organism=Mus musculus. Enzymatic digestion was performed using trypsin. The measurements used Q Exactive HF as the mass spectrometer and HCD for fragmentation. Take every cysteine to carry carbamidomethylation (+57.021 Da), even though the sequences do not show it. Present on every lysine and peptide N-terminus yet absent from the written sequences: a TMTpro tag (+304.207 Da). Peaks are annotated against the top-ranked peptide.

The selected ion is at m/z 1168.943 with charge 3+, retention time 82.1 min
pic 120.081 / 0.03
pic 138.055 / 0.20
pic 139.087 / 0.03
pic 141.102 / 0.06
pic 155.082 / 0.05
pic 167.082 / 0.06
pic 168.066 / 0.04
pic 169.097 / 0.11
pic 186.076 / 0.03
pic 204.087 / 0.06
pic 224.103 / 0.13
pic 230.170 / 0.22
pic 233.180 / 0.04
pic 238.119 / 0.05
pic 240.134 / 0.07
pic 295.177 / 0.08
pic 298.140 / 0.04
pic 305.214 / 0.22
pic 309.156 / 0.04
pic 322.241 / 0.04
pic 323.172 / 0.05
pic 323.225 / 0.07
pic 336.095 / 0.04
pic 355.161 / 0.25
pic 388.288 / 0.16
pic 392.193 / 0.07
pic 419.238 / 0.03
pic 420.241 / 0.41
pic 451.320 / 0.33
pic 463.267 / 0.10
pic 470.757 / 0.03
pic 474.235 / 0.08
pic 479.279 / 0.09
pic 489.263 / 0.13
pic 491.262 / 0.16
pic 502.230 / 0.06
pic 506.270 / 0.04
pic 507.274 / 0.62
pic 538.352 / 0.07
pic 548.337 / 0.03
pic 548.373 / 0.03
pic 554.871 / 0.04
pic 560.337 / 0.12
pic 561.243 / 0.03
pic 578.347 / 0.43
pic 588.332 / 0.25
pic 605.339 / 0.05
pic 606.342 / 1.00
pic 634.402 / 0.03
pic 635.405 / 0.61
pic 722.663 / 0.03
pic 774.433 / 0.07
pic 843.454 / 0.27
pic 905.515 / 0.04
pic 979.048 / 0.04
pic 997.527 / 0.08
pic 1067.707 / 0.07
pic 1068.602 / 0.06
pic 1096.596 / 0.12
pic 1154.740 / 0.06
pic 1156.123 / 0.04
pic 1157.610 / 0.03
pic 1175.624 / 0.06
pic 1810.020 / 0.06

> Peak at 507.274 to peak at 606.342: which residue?
The gap amounts to 99.068; the matching residue is valine (V) at residue mass 99.068.

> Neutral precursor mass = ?
In daltons, 3503.807, from (m/z − 1.00728) × 3.

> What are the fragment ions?
y1 +K at 451.320; y2 +S at 538.352; y3 +P at 635.405; y4 +K at 1067.707; y5 +S at 1154.740; y11 at 1810.020; y11 2+ at 905.515; y12 2+ +F at 979.048; y16 2+ at 1156.123; b1 +D at 420.241; b2 +S at 507.274; b3 +V at 606.342; b5 +PA at 774.433; b2-H2O at 489.263; b3-H2O at 588.332; b6-H3PO4 at 843.454; b8-H3PO4 at 997.527; b9-H3PO4 at 1096.596; a2 at 479.279; a3 at 578.347; internal PA-CO at 141.102; internal PG at 155.082; internal PA at 169.097; internal PAA at 240.134; internal PAE at 298.140; internal PAS(+79.97) at 336.095; internal PAAD at 355.161; internal PAADF at 502.230; immonium F at 120.081; intact tag at 305.214

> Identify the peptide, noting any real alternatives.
{"DSVPAS(+79.97)PGVPAADFPAETEQSKPSK": "99%"}

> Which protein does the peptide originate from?
DNA topoisomerase 2-alpha (Top2a, Q01320), residues 1383 to 1407.

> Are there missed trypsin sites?
None were missed.